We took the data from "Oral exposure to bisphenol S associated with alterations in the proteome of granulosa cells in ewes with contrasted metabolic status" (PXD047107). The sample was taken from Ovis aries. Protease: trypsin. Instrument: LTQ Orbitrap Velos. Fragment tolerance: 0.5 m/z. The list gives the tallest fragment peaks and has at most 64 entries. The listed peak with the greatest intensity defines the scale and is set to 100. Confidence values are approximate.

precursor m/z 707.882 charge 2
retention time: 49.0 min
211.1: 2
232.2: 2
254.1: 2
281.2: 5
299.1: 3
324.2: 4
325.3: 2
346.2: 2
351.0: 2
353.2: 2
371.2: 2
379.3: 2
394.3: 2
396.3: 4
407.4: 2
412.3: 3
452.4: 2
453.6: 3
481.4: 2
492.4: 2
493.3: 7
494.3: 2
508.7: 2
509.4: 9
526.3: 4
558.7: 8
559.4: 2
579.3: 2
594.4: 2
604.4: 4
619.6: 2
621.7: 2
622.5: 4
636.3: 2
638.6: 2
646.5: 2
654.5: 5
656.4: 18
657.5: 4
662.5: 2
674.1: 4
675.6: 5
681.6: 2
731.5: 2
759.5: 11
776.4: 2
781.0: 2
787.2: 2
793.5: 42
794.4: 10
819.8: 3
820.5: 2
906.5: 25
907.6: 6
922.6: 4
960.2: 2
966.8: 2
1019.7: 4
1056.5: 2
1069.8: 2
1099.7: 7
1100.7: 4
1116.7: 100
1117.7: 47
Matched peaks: 232.2 is y_2, 281.2 is b_3-H2O, 299.1 is b_3, 346.2 is y_3, 379.3 is b_4-NH3, 396.3 is b_4, 493.3 is y_4, 494.3 is y_4 13C, 509.4 is b_5, 558.7 is y_9++, 604.4 is b_6-H2O, 622.5 is b_6, 656.4 is y_5, 657.5 is y_5 13C, 731.5 is a_7, 759.5 is b_7, 793.5 is y_6, 794.4 is y_6 13C, 906.5 is y_7, 907.6 is y_7 13C, 922.6 is b_8, 1019.7 is y_8, 1069.8 is b_9, 1099.7 is y_9-NH3, 1100.7 is y_9-NH3 13C, 1116.7 is y_9, 1117.7 is y_9 13C
Ranked matches:
#1 [+42.0106]-AGKPILHYFNGR, 98%
Backbone bonds with an ion: 8 of 11
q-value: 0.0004
Precursor neutral mass: 1413.749 Da
Order not shown by the fragments: A1-K3, G11-R12